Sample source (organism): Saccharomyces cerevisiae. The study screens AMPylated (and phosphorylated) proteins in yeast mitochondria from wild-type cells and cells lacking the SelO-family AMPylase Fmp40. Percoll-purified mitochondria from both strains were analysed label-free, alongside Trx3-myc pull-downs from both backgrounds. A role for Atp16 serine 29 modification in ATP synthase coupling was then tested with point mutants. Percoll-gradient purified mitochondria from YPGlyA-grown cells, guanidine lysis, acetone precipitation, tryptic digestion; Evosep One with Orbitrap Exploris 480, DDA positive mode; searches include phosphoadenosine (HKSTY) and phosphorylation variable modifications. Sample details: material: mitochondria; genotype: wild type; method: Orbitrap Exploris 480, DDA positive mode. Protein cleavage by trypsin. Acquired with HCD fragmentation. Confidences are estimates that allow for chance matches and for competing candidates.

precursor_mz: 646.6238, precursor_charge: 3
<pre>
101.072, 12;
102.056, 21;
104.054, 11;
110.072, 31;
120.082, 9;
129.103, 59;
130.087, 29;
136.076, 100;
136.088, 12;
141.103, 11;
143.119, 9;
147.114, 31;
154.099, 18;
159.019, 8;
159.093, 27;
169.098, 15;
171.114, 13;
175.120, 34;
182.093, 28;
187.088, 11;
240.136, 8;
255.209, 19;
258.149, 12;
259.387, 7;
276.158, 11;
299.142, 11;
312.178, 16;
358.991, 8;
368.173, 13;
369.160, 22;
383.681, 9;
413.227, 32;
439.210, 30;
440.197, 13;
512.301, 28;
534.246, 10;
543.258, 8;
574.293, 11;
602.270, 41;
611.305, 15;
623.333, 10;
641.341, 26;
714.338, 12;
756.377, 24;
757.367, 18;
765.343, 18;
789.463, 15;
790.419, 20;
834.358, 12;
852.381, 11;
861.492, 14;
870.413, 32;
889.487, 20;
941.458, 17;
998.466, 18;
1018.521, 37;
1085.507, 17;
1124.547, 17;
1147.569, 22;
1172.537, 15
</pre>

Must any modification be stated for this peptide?
Yes, the peptide is modified: cyclisation to pyroglutamate on the N-terminus.

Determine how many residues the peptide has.
Residues: 17.

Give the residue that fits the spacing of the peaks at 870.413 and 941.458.
The difference is 71.045, which corresponds to alanine (A), residue mass 71.037.

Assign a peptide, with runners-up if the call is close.
[Gln->pyro-Glu]-QAWAYYSSGANDEVTHR
Confidence: secure, 99%
Could also be: none found

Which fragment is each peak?
101.07 = imm. Q; 102.06 = imm. E; 110.07 = imm. H; 136.08 = imm. Y; 159.09 = imm. W; 175.12 = y1; 312.18 = y2; 369.16 = b3; 413.23 = y3; 440.20 = b4; 512.30 = y4; 534.25 = y10-H2O 2+; 543.26 = y10 2+; 623.33 = y5-H2O; 641.34 = y5; 756.38 = y6; 870.41 = y7; 941.46 = y8; 998.47 = y9; 1085.51 = y10; 1172.54 = y11

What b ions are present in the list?
b3 and b4.